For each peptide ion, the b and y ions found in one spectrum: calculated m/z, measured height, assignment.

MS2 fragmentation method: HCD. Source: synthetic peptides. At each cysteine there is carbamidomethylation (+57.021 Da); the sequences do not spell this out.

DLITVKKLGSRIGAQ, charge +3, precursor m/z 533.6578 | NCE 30
147.076 ... 59 = y1
218.114 ... 2 = y2
229.118 ... 38 = b2
275.135 ... 2 = y3
335.710 ... 2 = b6(2+)
342.202 ... 5 = b3
401.233 ... 3 = y8(2+)
443.250 ... 1 = b4
465.280 ... 5 = y9(2+)
528.327 ... 7 = b10(2+)
529.327 ... 21 = y10(2+)
578.862 ... 17 = y11(2+)
629.385 ... 100 = y12(2+)
631.352 ... 4 = y6
685.928 ... 86 = y13(2+)
688.374 ... 22 = y7
801.458 ... 18 = y8
929.553 ... 9 = y9
1057.648 ... 2 = y10

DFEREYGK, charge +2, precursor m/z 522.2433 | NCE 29
147.113 ... 28 = y1
204.134 ... 38 = y2
263.103 ... 16 = b2
326.674 ... 5 = y5(2+)
367.198 ... 26 = y3
391.196 ... 6 = y6(2+)
392.145 ... 1 = b3
464.730 ... 100 = y7(2+)
496.240 ... 4 = y4
548.246 ... 9 = b4
652.341 ... 16 = y5
677.289 ... 35 = b5
781.384 ... 37 = y6
840.352 ... 37 = b6
897.374 ... 56 = b7
928.452 ... 3 = y7

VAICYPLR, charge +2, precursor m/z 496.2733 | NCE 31
171.113 ... 31 = b2
175.119 ... 7 = y1
274.663 ... 2 = y4(2+)
284.197 ... 9 = b3
354.679 ... 17 = y5(2+)
385.256 ... 3 = y3
411.221 ... 9 = y6(2+)
444.228 ... 4 = b4
548.319 ... 100 = y4
708.350 ... 85 = y5
821.434 ... 45 = y6
892.471 ... 23 = y7